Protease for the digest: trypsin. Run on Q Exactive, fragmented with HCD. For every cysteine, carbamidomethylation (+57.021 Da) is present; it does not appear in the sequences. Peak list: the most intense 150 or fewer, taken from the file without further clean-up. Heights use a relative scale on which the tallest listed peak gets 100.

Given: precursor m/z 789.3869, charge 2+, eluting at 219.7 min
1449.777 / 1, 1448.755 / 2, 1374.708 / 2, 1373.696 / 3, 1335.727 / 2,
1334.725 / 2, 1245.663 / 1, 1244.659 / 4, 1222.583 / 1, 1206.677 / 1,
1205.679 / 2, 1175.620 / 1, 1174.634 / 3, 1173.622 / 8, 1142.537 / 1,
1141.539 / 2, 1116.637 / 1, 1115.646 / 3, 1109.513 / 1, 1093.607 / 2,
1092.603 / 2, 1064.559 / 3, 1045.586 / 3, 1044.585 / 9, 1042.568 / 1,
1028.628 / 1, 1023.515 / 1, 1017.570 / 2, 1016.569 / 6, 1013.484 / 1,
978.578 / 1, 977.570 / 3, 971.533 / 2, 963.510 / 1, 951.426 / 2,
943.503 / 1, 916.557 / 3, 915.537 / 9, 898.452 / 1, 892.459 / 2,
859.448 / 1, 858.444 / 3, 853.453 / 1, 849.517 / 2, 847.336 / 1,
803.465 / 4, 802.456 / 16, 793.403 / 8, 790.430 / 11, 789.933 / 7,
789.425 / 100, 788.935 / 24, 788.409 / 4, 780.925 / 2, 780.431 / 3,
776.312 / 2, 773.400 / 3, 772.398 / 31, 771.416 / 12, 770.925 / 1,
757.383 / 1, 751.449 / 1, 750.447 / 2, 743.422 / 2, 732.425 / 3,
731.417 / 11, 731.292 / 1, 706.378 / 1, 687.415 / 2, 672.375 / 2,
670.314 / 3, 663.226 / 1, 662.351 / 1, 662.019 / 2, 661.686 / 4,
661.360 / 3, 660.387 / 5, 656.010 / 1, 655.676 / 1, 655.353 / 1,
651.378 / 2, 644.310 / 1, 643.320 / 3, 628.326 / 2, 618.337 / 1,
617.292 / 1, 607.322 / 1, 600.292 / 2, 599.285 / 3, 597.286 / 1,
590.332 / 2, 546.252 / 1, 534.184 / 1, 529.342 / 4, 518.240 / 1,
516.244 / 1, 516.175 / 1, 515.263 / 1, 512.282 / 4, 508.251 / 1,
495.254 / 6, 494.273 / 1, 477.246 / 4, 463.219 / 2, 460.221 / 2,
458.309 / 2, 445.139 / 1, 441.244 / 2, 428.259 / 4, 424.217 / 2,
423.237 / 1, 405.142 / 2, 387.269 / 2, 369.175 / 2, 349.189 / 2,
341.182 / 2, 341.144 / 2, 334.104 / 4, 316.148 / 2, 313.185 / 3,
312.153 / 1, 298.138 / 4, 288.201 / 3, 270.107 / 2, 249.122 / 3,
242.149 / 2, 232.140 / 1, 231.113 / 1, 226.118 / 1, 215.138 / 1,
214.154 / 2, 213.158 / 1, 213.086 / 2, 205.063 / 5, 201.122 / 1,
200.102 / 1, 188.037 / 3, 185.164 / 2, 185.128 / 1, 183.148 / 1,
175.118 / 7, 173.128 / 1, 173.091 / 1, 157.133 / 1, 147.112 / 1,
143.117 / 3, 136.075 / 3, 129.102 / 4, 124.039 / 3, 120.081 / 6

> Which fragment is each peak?
m/z 802.456: y8
m/z 731.417: y7
m/z 915.537: y9
m/z 1044.585: y10
m/z 1173.622: y11
m/z 175.118: y1
m/z 205.063: b2
m/z 660.387: y6
m/z 529.342: y5
m/z 334.104: b3
m/z 803.465: y8 13C
m/z 1244.659: y12
m/z 1174.634: y11 13C
m/z 288.201: y2
m/z 732.425: y7 13C
m/z 1373.696: y13
m/z 1045.586: y10 13C
m/z 405.142: b4
m/z 458.309: y4
m/z 270.107: b3-CH4SO
m/z 341.144: b4-CH4SO
m/z 242.149: internal AAV
m/z 1374.708: y13 13C
m/z 387.269: y3
m/z 776.312: b7
m/z 534.184: b5
m/z 757.383: parent-CH4SO 2+
m/z 1245.663: y12 13C
m/z 516.175: b5-H2O
m/z 663.226: b6

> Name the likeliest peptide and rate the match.
#1 GM(ox)EAEELAAMAAVLR, near certain
Likely interfering peptide: KNELDQVVYSLLR, 2+, precursor 788.94. Ions: b5 600.292, y5 651.378, y6 750.447, y7 849.517, y8 977.570, y9 1092.603, y10 1205.679, y11 1334.725